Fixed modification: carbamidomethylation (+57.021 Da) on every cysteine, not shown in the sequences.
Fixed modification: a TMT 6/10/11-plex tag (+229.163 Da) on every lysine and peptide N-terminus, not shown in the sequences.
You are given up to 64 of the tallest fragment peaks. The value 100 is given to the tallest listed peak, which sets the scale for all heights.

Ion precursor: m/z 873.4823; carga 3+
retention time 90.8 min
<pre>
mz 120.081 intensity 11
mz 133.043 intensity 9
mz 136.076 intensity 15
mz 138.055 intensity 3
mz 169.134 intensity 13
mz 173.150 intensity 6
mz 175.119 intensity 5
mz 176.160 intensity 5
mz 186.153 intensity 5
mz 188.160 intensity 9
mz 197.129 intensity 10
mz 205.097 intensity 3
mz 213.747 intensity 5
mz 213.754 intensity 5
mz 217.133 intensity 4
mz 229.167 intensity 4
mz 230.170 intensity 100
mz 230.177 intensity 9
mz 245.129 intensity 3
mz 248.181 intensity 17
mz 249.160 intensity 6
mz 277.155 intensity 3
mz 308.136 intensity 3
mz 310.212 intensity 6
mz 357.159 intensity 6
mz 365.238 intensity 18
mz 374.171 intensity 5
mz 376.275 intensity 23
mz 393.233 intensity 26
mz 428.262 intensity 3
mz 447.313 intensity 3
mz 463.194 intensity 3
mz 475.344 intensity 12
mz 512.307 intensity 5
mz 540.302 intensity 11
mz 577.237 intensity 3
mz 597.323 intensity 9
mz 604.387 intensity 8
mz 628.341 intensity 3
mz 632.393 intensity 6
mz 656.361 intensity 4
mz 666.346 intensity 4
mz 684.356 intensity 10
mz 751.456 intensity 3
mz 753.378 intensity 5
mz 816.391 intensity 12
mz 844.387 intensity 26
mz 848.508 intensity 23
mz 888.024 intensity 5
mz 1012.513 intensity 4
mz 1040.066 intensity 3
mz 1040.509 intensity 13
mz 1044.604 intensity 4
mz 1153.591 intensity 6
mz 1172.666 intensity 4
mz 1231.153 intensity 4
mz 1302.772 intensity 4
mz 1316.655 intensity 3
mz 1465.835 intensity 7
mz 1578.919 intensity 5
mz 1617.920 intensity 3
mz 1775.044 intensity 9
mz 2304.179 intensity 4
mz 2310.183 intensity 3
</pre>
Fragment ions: 230.170 cleaved tag | 844.387 b5 | 393.233 b1 | 376.275 y1 | 848.508 y5 | 365.238 a1 | 136.076 Imm-Y | 169.134 int PV-CO | 1040.509 b7 | 475.344 y2 | 816.391 a5 | 120.081 Imm-F | 540.302 b2 | 197.129 int PV | 684.356 b4 | 597.323 b3 | 133.043 Imm-C(cam) | 1775.044 y13 | 604.387 y3 | 1465.835 y10 | 249.160 int IY-CO | 357.159 int CPV | 1153.591 b8 | 310.212 int PVI | 512.307 a2 | 1578.919 y11 | 374.171 int PFE | 888.024 y13++ | 217.133 int PF-CO | 1302.772 y9 | 1044.604 y7-NH3 | 1012.513 a7 | 656.361 a4 | 1172.666 y8-NH3 | 666.346 b4-H2O | 751.456 y4 | 245.129 int PF | 1316.655 b9 | 205.097 int FG | 277.155 int IY | 1040.066 y16++
Proposed sequence: YFGSCPVIYIQGRPFEVK (prob. 0.99)
Chemical formula: C118[13C]8H190N26[15N]2O30S
Monoisotopic mass: 2617.4132 Da
Precursor error: +4.5 ppm
Share of listed intensity explained: 80%
Bonds covered: 13 of 17
Protein match: 3'-5' RNA helicase YTHDC2 (Ythdc2, B2RR83)
Location: 374-391
Organism: Mus musculus
Neutral mass: 2617.425 Da
Residues whose order the peaks leave open: P6-V7, I10-R13

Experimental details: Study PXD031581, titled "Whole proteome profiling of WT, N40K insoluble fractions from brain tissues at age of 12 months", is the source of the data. Sample species: Mus musculus. Experimental condition: run type: fraction series; material: hippocampus; time: 12 months of age; extract: RIPA-insoluble fraction (8 M urea, 2% SDS); tmt mix: wild type and N40K transgenic; fraction: 32. Digestion was done with trypsin. Spectra were recorded on Q Exactive HF using HCD fragmentation.